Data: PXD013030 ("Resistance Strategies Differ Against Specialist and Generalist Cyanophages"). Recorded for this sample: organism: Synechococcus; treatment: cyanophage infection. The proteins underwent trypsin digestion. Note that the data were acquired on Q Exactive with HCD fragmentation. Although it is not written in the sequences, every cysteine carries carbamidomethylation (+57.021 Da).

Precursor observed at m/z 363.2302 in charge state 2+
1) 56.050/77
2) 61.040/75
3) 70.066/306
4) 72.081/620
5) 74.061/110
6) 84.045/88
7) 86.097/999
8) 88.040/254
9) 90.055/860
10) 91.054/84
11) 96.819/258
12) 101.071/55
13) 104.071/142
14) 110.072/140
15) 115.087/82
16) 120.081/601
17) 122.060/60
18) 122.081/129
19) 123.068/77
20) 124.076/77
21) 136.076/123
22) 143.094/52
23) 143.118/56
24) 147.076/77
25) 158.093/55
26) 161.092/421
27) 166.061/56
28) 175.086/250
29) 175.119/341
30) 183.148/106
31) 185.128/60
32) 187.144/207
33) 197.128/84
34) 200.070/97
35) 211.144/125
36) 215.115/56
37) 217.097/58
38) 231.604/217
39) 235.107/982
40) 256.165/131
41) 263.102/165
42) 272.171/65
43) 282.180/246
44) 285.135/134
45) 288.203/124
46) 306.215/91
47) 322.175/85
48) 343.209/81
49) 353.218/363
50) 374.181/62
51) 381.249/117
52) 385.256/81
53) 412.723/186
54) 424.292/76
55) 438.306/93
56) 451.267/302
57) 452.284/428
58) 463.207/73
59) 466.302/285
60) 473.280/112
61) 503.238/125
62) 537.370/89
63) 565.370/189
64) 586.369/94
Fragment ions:
| m/z | ion |
|---|---|
| 70.066 | immonium P |
| 72.081 | immonium V |
| 86.097 | immonium L/I |
| 90.055 | y1 |
| 161.092 | y2 |
| 197.128 | b2 |
| 256.165 | y3-H2O |
| 282.180 | internal-PLA |
| 353.218 | internal-PLAA |
| 381.249 | b4 |
| 424.292 | a5 |
| 452.284 | b5 |
| 466.302 | internal-PLAAL |
| 565.370 | b6 |
Best candidate: VPLAALAA
Reliability: 0.95
Other contenders: n/a
Modifications: none | Backbone bonds with an ion: 5 of 7 | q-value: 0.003 | Measured neutral mass: 724.446 Da